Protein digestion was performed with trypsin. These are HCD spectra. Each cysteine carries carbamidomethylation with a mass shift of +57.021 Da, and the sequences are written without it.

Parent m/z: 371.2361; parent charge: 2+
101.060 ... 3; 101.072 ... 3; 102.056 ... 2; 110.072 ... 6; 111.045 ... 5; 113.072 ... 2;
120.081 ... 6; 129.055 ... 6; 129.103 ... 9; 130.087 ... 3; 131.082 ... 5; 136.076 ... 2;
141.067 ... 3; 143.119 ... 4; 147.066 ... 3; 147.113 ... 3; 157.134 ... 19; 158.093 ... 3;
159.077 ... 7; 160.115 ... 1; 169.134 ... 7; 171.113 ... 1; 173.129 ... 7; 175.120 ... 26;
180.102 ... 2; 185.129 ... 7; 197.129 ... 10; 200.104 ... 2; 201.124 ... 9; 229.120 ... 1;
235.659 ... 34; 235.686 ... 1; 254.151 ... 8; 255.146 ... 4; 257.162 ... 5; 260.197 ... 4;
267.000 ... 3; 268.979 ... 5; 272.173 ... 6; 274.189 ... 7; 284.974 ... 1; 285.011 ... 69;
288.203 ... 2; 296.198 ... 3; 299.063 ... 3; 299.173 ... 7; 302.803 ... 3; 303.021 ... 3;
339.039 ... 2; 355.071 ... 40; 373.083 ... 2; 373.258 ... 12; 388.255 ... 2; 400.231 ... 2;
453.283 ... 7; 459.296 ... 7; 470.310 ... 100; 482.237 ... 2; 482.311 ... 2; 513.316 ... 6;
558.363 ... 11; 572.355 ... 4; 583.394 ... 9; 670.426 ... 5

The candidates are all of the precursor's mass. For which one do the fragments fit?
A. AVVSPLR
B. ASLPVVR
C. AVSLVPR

Answer: B

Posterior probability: 99%
Peaks accounted for: 131.082 a2, 141.067 b2-H2O, 158.093 y1-NH3, 159.077 b2, 169.134 PV-CO internal, 173.129 SL-CO internal, 175.120 y1, 197.129 PV internal, 201.124 SL internal, 235.659 y4++, 254.151 b3-H2O, 257.162 y2-NH3, 274.189 y2, 296.198 PVV internal, 373.258 y3, 453.283 y4-NH3, 470.310 y4, 583.394 y5, 670.426 y6